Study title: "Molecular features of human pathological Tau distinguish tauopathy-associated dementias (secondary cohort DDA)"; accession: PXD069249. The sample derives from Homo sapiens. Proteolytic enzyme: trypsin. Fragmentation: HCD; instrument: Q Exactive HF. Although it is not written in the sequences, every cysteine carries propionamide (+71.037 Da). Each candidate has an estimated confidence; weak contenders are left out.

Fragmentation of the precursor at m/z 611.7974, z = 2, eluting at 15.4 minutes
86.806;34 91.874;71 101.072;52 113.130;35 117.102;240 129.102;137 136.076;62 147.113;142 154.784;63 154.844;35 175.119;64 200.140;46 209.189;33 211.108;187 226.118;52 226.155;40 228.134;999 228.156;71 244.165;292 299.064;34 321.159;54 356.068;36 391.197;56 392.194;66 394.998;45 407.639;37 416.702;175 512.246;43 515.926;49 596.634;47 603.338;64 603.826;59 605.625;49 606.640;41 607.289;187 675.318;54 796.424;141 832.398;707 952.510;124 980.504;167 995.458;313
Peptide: VQYPQSQACK (99%)
PTMs: only the fixed ones | Calculated monoisotopic mass: 1221.5812 Da | Share of listed intensity explained: 63% | Bond coverage: 6 of 9 | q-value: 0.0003 | Taxon: Homo sapiens
Annotated peaks: 228.134 b2 | 832.398 y7 | 995.458 y8 | 211.108 b2-NH3 | 607.289 y5 | 416.702 y7²⁺ | 147.113 y1 | 129.102 y1-H2O | 392.194 y3 | 136.076 Y immonium | 391.197 b3 | 321.159 y2 | 226.118 PQ internal | 101.072 Q immonium | 200.140 a2 | 512.246 PQSQA internal